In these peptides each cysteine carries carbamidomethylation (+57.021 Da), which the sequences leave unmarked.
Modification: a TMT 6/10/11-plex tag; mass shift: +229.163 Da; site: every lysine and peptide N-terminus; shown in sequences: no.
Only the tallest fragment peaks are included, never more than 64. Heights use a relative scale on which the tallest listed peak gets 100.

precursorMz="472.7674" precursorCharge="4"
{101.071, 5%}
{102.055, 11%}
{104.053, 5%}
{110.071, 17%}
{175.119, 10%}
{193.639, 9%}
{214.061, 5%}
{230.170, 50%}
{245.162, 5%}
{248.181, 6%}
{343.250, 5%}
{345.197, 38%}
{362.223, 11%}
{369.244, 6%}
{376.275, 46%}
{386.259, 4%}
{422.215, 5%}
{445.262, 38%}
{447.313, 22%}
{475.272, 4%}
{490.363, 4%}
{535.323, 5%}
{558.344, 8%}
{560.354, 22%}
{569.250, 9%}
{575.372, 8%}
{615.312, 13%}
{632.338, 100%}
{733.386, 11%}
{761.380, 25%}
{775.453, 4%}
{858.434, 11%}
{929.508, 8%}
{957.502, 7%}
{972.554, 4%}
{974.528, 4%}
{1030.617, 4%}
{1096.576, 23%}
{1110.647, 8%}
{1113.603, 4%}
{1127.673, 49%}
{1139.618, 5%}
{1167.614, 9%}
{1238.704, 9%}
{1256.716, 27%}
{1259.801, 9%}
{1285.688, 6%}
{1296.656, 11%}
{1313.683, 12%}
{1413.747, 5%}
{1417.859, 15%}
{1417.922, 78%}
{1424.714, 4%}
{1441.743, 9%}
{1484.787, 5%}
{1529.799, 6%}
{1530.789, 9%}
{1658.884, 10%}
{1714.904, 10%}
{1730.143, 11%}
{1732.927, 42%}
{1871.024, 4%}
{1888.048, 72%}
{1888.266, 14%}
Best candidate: RMDEPVRAEQAK
Match confidence: almost certain
Modified residues: only the fixed ones
Precursor mass error: +0.1 ppm
Bond coverage: 9 of 11
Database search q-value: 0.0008
Protein: LLGL scribble cell polarity complex component 2 (LLGL2, Q6P1M3)
Residues: 755-766
Precursor neutral mass: 1887.040 Da
Order not shown by the fragments: M2-D3, A8-E9
Identified fragments:
101.071,imm(Q)
102.055,imm(E)
104.053,imm(M)
193.639,b1^2
230.170,cleaved tag
376.275,y1
447.313,y2
558.344,y3-NH3
575.372,y3
615.312,b3-NH3
632.338,b3
733.386,a4
761.380,b4
775.453,y5
858.434,b5
929.508,a6
957.502,b6
1030.617,y7
1096.576,b7-NH3
1110.647,y8-NH3
1113.603,b7
1127.673,y8
1167.614,b8-NH3
1238.704,y9-H2O
1256.716,y9
1285.688,a9
1296.656,b9-NH3
1313.683,b9
1413.747,a10
1424.714,b10-NH3
1441.743,b10
1888.048,precursor

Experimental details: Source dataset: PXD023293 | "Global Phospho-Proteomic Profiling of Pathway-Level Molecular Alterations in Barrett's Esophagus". Source organism: Homo sapiens. The sample: material: esophageal biopsy; multiplexed: Barrett's esophagus, paired adjacent normal and non-Barrett's control biopsies. The protease used was trypsin. Measurements were performed with Q Exactive HF-X as the instrument. Charge deconvolution was applied to those fragments whose charge was readable.